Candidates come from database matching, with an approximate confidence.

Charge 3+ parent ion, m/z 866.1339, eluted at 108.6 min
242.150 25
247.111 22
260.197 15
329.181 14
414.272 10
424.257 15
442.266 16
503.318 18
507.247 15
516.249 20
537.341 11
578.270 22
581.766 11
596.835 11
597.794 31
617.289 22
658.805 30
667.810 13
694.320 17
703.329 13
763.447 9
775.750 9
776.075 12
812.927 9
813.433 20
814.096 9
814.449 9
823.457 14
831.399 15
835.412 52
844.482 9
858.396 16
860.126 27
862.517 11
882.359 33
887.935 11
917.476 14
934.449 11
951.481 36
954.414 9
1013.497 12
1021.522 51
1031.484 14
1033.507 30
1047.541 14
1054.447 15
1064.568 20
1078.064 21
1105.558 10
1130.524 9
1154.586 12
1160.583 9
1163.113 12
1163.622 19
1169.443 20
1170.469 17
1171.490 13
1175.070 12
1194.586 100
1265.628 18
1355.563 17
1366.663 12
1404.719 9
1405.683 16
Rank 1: GTIGLIHAVANNQDKLGFEDGSVLK (90%)
Formula: C114H186N32O37 | Monoisotopic mass: 2595.3657 Da | Precursor error: +5.5 ppm | Intensity explained: 37% | Protein match: Ubiquitin carboxyl-terminal hydrolase isozyme L1 (UCHL1, P09936) | Residues: 91-115 | Protein's organism: Homo sapiens | Measured neutral mass: 2595.380 Da | Residues the ladder does not order: G1-I3, H7-A8, A10-D14, G17-D20, G21-V23, L24-K25
Assigned peaks:
m/z 260.197: y2
m/z 503.318: y5
m/z 951.481: y9
m/z 1064.568: y10
m/z 596.835: y11++
m/z 917.476: y17++
m/z 1021.522: y19++
m/z 1078.064: y20++
m/z 1163.113: y22++
m/z 775.750: y22+++
m/z 329.181: b4
m/z 442.266: b5
m/z 763.447: b8
m/z 862.517: b9
m/z 1404.719: b14
m/z 823.457: b16++
m/z 1047.541: b20++
m/z 934.449: y9-NH3
m/z 424.257: b5-H2O
m/z 537.341: b6-H2O
m/z 814.449: b16-H2O++
m/z 1160.583: b23-NH3++
m/z 414.272: a5
m/z 860.126: precursor-H2O+++
m/z 242.150: AVA internal
m/z 1163.622: y22++ isotope

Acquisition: Taxonomy: Homo sapiens. Sample details: material: glioblastoma cell line cells. For these spectra the fragmentation method was HCD.